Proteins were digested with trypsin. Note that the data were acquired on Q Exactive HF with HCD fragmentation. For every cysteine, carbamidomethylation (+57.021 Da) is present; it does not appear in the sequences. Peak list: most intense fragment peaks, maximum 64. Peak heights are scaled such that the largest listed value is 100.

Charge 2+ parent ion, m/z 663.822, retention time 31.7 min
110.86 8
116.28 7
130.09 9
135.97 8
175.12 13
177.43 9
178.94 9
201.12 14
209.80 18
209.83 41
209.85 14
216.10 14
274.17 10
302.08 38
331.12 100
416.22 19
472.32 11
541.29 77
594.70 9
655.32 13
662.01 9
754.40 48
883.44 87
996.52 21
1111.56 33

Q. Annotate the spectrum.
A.
175.12  y1
541.29  y5
754.40  y7
883.44  y8
996.52  y9
1111.56  y10
216.10  b2
331.12  b3
655.32  precursor-NH3(2+)

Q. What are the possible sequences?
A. TNDIENVGHTAR 99%